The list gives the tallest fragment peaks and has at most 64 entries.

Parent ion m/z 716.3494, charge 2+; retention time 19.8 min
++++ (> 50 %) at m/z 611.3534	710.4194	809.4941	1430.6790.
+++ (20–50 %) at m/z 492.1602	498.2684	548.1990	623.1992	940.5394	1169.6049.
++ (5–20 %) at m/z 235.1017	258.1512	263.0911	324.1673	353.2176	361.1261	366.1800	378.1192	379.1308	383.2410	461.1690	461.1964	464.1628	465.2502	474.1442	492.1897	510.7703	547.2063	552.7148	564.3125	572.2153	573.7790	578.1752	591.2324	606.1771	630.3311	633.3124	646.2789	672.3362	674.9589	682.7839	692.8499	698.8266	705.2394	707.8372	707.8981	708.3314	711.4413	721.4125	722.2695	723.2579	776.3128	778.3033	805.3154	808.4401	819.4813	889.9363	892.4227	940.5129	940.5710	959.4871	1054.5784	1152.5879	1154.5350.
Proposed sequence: MMDNMVVIDHVK (confident, 99%)
Modifications: none
Elemental formula: C60H102N16O18S3
Theoretical neutral mass: 1430.6720 Da
Mass error: +8.5 ppm
Cleavages seen: 8 of 11
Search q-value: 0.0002
Neutral mass: 1430.684 Da
Order not fixed by the main ion series: H10-K12
Peaks accounted for: 263.0911 b2, 366.1800 internal IDH, 378.1192 b3, 383.2410 y3, 464.1628 a4, 465.2502 internal VIDH, 474.1442 b4-H2O, 492.1602 b4, 498.2684 y4, 606.1771 b5-NH3, 611.3534 y5, 623.1992 b5, 705.2394 b6-NH3, 707.8372 prec-NH3++, 710.4194 y6, 722.2695 b6, 809.4941 y7, 940.5394 y8, 1054.5784 y9, 1152.5879 y10-NH3, 1169.6049 y10

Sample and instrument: The proteins underwent trypsin digestion. Spectra from timsTOF Pro.